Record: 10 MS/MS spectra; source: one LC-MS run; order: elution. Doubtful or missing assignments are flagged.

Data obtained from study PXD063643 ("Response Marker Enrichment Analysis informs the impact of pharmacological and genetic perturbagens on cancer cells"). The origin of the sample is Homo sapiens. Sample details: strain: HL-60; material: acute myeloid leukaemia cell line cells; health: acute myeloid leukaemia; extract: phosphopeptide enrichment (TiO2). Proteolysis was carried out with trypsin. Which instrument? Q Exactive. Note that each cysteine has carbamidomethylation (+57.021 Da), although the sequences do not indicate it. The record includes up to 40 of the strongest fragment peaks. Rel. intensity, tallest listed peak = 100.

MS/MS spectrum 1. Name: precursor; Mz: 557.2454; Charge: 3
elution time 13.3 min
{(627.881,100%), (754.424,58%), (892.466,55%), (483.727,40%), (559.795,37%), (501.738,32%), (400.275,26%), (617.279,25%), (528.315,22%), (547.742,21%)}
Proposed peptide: YADSPGASS[Phospho]PEQPKR - 40%; else YADSPGAS[Phospho]SPEQPKR - 10%; else YADS[Phospho]PGASSPEQPKR - 10%
Measured neutral mass: 1668.714 Da
Peaks accounted for (top candidate):
{(627.881,100%) "?", (754.424,58%) "y6+", (892.466,55%) "?", (483.727,40%) "?", (559.795,37%) "?", (501.738,32%) "?", (400.275,26%) "?", (617.279,25%) "y11++", (528.315,22%) "y4+", (547.742,21%) "?"}

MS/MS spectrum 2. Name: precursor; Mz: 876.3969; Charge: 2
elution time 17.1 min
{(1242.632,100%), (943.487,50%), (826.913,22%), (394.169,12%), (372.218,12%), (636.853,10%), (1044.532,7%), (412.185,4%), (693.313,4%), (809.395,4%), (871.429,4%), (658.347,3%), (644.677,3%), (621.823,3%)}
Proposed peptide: S[Phospho]PGSTPTTPTSSQAPQK - 60%; else SPGST[Phospho]PTTPTSSQAPQK - 20%; else SPGS[Phospho]TPTTPTSSQAPQK - 10%
Protein: Nuclear pore complex protein Nup214 (NUP214, P35658) | Species: Homo sapiens | Measured neutral mass: 1750.779 Da
Peaks accounted for (top candidate):
{(1242.632,100%) "y12+", (943.487,50%) "y9+", (826.913,22%) "?", (394.169,12%) "?", (372.218,12%) "y3+", (636.853,10%) "?", (1044.532,7%) "y10+", (412.185,4%) "b5-H3PO4+", (693.313,4%) "?", (809.395,4%) "?", (871.429,4%) "?", (658.347,3%) "y6+", (644.677,3%) "?", (621.823,3%) "y12++"}

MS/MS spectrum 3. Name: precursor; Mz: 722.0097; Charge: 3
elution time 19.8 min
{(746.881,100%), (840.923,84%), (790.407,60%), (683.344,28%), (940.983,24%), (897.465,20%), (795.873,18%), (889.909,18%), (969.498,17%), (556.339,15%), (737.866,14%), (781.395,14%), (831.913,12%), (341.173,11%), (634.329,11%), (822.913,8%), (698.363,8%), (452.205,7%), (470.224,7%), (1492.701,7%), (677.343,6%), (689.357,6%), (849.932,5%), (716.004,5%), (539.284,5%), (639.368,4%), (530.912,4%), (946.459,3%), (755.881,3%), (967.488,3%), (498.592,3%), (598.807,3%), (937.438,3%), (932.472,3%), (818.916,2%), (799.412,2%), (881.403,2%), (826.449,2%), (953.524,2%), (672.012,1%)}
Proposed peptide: QGSITSPQANEQSVT[Phospho]PQRR - 90%; else QGSITSPQANEQS[Phospho]VTPQRR - 10%
Molecular formula: C84H143N30O35P | Share of listed intensity explained: 77% | Cleavages seen: 4 of 18 | Protein: Serine/arginine repetitive matrix protein 2 (SRRM2, Q9UQ35) | Species: Homo sapiens | Measured neutral mass: 2163.007 Da | Order not fixed by the main ion series: Q1-S3, T5-S6, P7-T15, P16-R19
Peaks accounted for (top candidate):
{(746.881,100%) "y13-H3PO4++", (840.923,84%) "y15-H3PO4++", (790.407,60%) "y14-H3PO4++", (683.344,28%) "?", (940.983,24%) "y17-H3PO4++", (897.465,20%) "y16-H3PO4++", (795.873,18%) "y13++", (889.909,18%) "y15++", (969.498,17%) "y18-H3PO4++", (556.339,15%) "y4+", (737.866,14%) "?", (781.395,14%) "b8-H2O+", (831.913,12%) "?", (341.173,11%) "?", (634.329,11%) "y11-H3PO4++", (822.913,8%) "?", (698.363,8%) "y12-H3PO4++", (452.205,7%) "?", (470.224,7%) "b5-NH3+", (1492.701,7%) "?", (677.343,6%) "?", (689.357,6%) "p-H3PO4+++", (849.932,5%) "?", (716.004,5%) "p-H2O+++", (539.284,5%) "?", (639.368,4%) "y5-H3PO4+", (530.912,4%) "?", (946.459,3%) "y16++", (755.881,3%) "?", (967.488,3%) "?", (498.592,3%) "?", (598.807,3%) "y10-H3PO4++", (937.438,3%) "y16-H2O++", (932.472,3%) "?", (818.916,2%) "?", (799.412,2%) "?", (881.403,2%) "y15-NH3++", (826.449,2%) "?", (953.524,2%) "y8-H3PO4+", (672.012,1%) "?"}

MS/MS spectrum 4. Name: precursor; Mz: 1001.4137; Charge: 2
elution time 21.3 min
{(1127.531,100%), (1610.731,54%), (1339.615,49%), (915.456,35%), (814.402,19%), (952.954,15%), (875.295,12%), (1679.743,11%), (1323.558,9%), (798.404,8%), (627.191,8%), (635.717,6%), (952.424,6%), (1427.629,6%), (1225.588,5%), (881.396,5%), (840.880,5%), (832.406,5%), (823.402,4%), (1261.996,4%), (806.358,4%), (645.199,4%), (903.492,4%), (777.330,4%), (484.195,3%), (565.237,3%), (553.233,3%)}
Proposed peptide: SHS[Phospho]PSSPDPDTPSPVGDSR - 75%; else S[Phospho]HSPSSPDPDTPSPVGDSR - 15%
Protein: Stromal interaction molecule 1 (STIM1, Q13586) | Species: Homo sapiens | Measured neutral mass: 2000.813 Da
Peaks accounted for (top candidate):
{(1127.531,100%) "y11+", (1610.731,54%) "y16+", (1339.615,49%) "y13+", (915.456,35%) "y9+", (814.402,19%) "y8+", (952.954,15%) "?", (875.295,12%) "b8+", (1679.743,11%) "y17-H3PO4+", (1323.558,9%) "?", (798.404,8%) "?", (627.191,8%) "?", (635.717,6%) "?", (952.424,6%) "p-H3PO4++", (1427.629,6%) "?", (1225.588,5%) "?", (881.396,5%) "?", (840.880,5%) "?", (832.406,5%) "?", (823.402,4%) "?", (1261.996,4%) "?", (806.358,4%) "?", (645.199,4%) "b6-H2O+", (903.492,4%) "?", (777.330,4%) "?", (484.195,3%) "?", (565.237,3%) "b6-H3PO4+", (553.233,3%) "?"}

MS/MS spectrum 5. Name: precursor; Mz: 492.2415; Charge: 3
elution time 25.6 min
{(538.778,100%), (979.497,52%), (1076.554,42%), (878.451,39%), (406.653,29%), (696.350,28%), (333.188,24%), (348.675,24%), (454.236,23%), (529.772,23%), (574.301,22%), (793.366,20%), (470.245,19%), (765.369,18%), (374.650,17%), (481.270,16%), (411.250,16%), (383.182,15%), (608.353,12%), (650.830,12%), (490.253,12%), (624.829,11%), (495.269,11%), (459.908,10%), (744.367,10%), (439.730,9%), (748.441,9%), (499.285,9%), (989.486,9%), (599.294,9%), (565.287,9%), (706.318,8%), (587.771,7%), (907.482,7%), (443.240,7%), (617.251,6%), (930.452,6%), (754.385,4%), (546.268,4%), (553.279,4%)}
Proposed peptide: KTAPTLS[Phospho]PEHWK - 99%
Molecular formula: C64H100N17O21P | Share of listed intensity explained: 65% | Cleavages seen: 6 of 11 | Protein: Chromosome alignment-maintaining phosphoprotein 1 (CHAMP1, Q96JM3) | Species: Homo sapiens | Measured neutral mass: 1473.703 Da | Order not fixed by the main ion series: K1-A3, P4-T5, L6-S7, W11-K12
Peaks accounted for:
{(538.778,100%) "y9-H3PO4++", (979.497,52%) "y8-H3PO4+", (1076.554,42%) "y9-H3PO4+", (878.451,39%) "y7-H3PO4+", (406.653,29%) "?", (696.350,28%) "y5+", (333.188,24%) "y2+", (348.675,24%) "y5++", (454.236,23%) "?", (529.772,23%) "?", (574.301,22%) "y10-H3PO4++", (793.366,20%) "?", (470.245,19%) "y3+", (765.369,18%) "y6-H3PO4+", (374.650,17%) "?", (481.270,16%) "b5-H2O+", (411.250,16%) "?", (383.182,15%) "y6-H3PO4++", (608.353,12%) "?", (650.830,12%) "?", (490.253,12%) "y8-H3PO4++", (624.829,11%) "y11-H3PO4++", (495.269,11%) "?", (459.908,10%) "?", (744.367,10%) "?", (439.730,9%) "y7-H3PO4++", (748.441,9%) "?", (499.285,9%) "b5+", (989.486,9%) "?", (599.294,9%) "y4+", (565.287,9%) "?", (706.318,8%) "?", (587.771,7%) "y9++", (907.482,7%) "b9-H3PO4+", (443.240,7%) "?", (617.251,6%) "?", (930.452,6%) "?", (754.385,4%) "?", (546.268,4%) "?", (553.279,4%) "?"}

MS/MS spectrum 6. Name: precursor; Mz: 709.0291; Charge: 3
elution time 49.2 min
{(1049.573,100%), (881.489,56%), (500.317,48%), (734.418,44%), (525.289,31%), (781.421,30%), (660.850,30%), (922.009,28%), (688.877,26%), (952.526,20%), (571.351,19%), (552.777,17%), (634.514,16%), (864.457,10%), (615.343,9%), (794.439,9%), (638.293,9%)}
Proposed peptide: TLDCLMAASIPAVEIFM[Oxidation]VK - 60%
Measured neutral mass: 2124.065 Da
Peaks accounted for:
{(1049.573,100%) "y9+", (881.489,56%) "y7+", (500.317,48%) "?", (734.418,44%) "?", (525.289,31%) "y9++", (781.421,30%) "?", (660.850,30%) "?", (922.009,28%) "?", (688.877,26%) "?", (952.526,20%) "y8+", (571.351,19%) "?", (552.777,17%) "?", (634.514,16%) "?", (864.457,10%) "y7-NH3+", (615.343,9%) "?", (794.439,9%) "?", (638.293,9%) "?"}

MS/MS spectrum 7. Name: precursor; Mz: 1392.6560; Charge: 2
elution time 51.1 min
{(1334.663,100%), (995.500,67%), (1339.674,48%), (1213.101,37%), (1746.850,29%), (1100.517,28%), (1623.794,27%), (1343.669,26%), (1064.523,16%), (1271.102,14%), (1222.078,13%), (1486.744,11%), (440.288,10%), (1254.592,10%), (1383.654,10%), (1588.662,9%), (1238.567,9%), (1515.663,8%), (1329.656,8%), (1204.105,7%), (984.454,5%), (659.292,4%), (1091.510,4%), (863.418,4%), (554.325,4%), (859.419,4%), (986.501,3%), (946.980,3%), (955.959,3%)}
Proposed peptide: GSVPLSSS[Phospho]PPATHFPDETEITNPVPK - 50%; else GSVPLSS[Phospho]SPPATHFPDETEITNPVPK - 20%; else GSVPLS[Phospho]SSPPATHFPDETEITNPVPK - 15%
Protein: DNA topoisomerase 2-alpha (TOP2A, P11388) | Species: Homo sapiens | Measured neutral mass: 2783.297 Da
Peaks accounted for (top candidate):
{(1334.663,100%) "?", (995.500,67%) "y18++", (1339.674,48%) "y12+", (1213.101,37%) "?", (1746.850,29%) "?", (1100.517,28%) "?", (1623.794,27%) "y14+", (1343.669,26%) "p-H3PO4++", (1064.523,16%) "?", (1271.102,14%) "b24++", (1222.078,13%) "b24-H3PO4++", (1486.744,11%) "y13+", (440.288,10%) "y4+", (1254.592,10%) "?", (1383.654,10%) "p-H2O++", (1588.662,9%) "?", (1238.567,9%) "?", (1515.663,8%) "?", (1329.656,8%) "?", (1204.105,7%) "?", (984.454,5%) "?", (659.292,4%) "?", (1091.510,4%) "?", (863.418,4%) "?", (554.325,4%) "y5+", (859.419,4%) "?", (986.501,3%) "y18-H2O++", (946.980,3%) "y17++", (955.959,3%) "?"}

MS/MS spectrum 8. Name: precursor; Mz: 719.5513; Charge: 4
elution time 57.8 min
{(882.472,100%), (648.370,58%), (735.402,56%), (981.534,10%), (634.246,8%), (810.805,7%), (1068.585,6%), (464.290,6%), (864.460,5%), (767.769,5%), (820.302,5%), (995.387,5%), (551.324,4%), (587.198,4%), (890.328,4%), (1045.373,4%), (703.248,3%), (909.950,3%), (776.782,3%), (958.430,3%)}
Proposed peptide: S[Phospho]EDDSAKFDSNEEDSASVFSPSFGLK - 30%; else SEDDS[Phospho]AKFDSNEEDSASVFSPSFGLK - 30%; else SEDDSAKFDS[Phospho]NEEDSASVFSPSFGLK - 25%
Protein: DNA topoisomerase 2-beta (TOP2B, Q02880) | Species: Homo sapiens | Measured neutral mass: 2874.176 Da
Peaks accounted for (top candidate):
{(882.472,100%) "y8+", (648.370,58%) "y6+", (735.402,56%) "y7+", (981.534,10%) "y9+", (634.246,8%) "?", (810.805,7%) "?", (1068.585,6%) "y10+", (464.290,6%) "y4+", (864.460,5%) "y8-H2O+", (767.769,5%) "b13++", (820.302,5%) "?", (995.387,5%) "?", (551.324,4%) "y5+", (587.198,4%) "b6-H3PO4+", (890.328,4%) "?", (1045.373,4%) "?", (703.248,3%) "b12++", (909.950,3%) "?", (776.782,3%) "?", (958.430,3%) "y18++"}

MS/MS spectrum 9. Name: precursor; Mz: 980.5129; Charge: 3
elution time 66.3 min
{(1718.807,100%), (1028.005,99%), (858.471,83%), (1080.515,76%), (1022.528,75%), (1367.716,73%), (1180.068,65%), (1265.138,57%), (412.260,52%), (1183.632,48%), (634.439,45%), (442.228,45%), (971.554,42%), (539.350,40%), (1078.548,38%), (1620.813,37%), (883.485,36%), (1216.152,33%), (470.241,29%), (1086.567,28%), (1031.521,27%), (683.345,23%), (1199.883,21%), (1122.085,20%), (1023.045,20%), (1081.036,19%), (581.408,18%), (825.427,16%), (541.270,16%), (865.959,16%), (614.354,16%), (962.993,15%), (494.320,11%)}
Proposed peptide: LALLGLAQPSEKPSS[Phospho]PSPDLPFTTPAPK - 80%; else LALLGLAQPSEKPS[Phospho]SPSPDLPFTTPAPK - 5%
Protein: Cyanocobalamin reductase / alkylcobalamin dealkylase (MMACHC, Q9Y4U1) | Species: Homo sapiens | Measured neutral mass: 2938.517 Da
Peaks accounted for (top candidate):
{(1718.807,100%) "y16+", (1028.005,99%) "?", (858.471,83%) "y8+", (1080.515,76%) "y20++", (1022.528,75%) "?", (1367.716,73%) "y13+", (1180.068,65%) "y22++", (1265.138,57%) "y24++", (412.260,52%) "y4+", (1183.632,48%) "y11+", (634.439,45%) "b7-H2O+", (442.228,45%) "PSEK internal", (971.554,42%) "y9+", (539.350,40%) "?", (1078.548,38%) "?", (1620.813,37%) "y16-H3PO4+", (883.485,36%) "?", (1216.152,33%) "y24-H3PO4++", (470.241,29%) "?", (1086.567,28%) "y10+", (1031.521,27%) "y20-H3PO4++", (683.345,23%) "?", (1199.883,21%) "?", (1122.085,20%) "?", (1023.045,20%) "?", (1081.036,19%) "b21-H2O++", (581.408,18%) "b6+", (825.427,16%) "?", (541.270,16%) "?", (865.959,16%) "?", (614.354,16%) "y6+", (962.993,15%) "?", (494.320,11%) "?"}

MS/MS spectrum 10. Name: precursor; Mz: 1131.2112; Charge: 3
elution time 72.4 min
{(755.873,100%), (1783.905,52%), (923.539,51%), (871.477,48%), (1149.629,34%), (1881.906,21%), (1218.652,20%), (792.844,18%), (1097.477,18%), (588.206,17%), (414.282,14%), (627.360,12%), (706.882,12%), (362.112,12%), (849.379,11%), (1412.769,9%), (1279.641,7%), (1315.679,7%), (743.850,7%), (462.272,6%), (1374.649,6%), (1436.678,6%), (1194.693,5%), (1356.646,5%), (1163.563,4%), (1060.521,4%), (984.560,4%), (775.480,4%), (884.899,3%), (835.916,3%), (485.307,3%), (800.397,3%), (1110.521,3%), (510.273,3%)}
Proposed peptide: IPPMLS[Phospho]PVHVQDSTDLAPPS[Phospho]PEPPMLAPVAK - 55%
Measured neutral mass: 3390.612 Da
Peaks accounted for:
{(755.873,100%) "y14++", (1783.905,52%) "b17-H3PO4+", (923.539,51%) "y9+", (871.477,48%) "?", (1149.629,34%) "y11+", (1881.906,21%) "b17+", (1218.652,20%) "y12-H3PO4+", (792.844,18%) "?", (1097.477,18%) "?", (588.206,17%) "PPS[Phospho]PE internal", (414.282,14%) "?", (627.360,12%) "?", (706.882,12%) "y14-H3PO4++", (362.112,12%) "PPS[Phospho] internal", (849.379,11%) "b15++", (1412.769,9%) "y14-H3PO4+", (1279.641,7%) "b11+", (1315.679,7%) "?", (743.850,7%) "?", (462.272,6%) "y9++", (1374.649,6%) "?", (1436.678,6%) "?", (1194.693,5%) "?", (1356.646,5%) "?", (1163.563,4%) "?", (1060.521,4%) "?", (984.560,4%) "?", (775.480,4%) "?", (884.899,3%) "?", (835.916,3%) "?", (485.307,3%) "y5+", (800.397,3%) "b15-H3PO4++", (1110.521,3%) "?", (510.273,3%) "PPMLA internal"}